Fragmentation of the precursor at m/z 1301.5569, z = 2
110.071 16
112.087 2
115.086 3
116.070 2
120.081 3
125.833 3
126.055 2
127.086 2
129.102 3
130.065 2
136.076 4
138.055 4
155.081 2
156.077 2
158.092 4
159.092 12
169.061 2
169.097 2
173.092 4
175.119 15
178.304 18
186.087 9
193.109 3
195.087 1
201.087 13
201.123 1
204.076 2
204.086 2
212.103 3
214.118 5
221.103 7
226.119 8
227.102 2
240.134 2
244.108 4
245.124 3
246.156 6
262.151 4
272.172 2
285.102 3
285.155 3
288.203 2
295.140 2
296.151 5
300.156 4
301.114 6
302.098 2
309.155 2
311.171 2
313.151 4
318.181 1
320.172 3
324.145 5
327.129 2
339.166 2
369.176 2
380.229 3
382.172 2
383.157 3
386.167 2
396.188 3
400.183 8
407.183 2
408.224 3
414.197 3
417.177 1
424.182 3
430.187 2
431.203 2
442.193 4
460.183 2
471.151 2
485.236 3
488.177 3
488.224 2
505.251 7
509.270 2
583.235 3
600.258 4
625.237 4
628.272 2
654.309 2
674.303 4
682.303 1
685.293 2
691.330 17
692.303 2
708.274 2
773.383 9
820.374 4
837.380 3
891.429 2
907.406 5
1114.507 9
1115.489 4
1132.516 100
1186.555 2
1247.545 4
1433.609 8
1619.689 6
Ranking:
- AEVNADVM[Oxidation]HWGEDPQSEWGWSR	99%
Mods: oxidation on M8; Molecular formula: C113H156N32O38S; Bond coverage: 15 of 21; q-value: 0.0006; Protein: protein-glutamine gamma-glutamyltransferase (O3P69_015979, A0AAW0T978)
What each peak is: y9 (1132.516) | y5 (691.330) | Imm-H (110.071) | y1 (175.119) | b2 (201.087) | Imm-W (159.092) | int(NA) (186.087) | y9-H2O (1114.507) | y12 (1433.609) | int(VNAD) (400.183) | int(PQ) (226.119) | y4 (505.251) | int(NAD) (301.114) | y13 (1619.689) | int(VN) (214.118) | int(HW-CO) (296.151) | int(HW) (324.145) | y7 (907.406) | y9-NH3 (1115.489) | int(PQS) (313.151) | a2 (173.092) | int(PQSE) (442.193) | b3 (300.156) | int(WG) (244.108) | y1-NH3 (158.092) | y10 (1247.545) | b6 (600.258) | y5-NH3 (674.303) | y6 (820.374) | y2 (262.151) | int(VNA) (285.155) | int(WGED) (488.177) | b5 (485.236) | y2-NH3 (245.124) | b4 (414.197) | int(M[Oxidation]H) (285.102) | b4-H2O (396.188) | b6-NH3 (583.235) | int(SEWG) (460.183) | int(PQSEWG) (685.293) | int(PQSEW) (628.272) | int(PQS-H2O) (295.140) | y3-NH3 (431.203) | y4-NH3 (488.224) | Imm-R-NH3 (112.087) | int(GED) (302.098) | int(WGW) (430.187) | b7-NH3 (682.303)

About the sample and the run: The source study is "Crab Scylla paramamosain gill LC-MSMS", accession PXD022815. Biological source: Scylla paramamosain. Label-free proteomics of mud crab gills to study responses to low (5 ppt) and high (33 ppt) salinity compared with 25 ppt control, after 6 hours and 10 days of exposure. Three individuals per group were sampled. Cleavage enzyme: trypsin. Spectra from Orbitrap Fusion Lumos, fragmentation method HCD.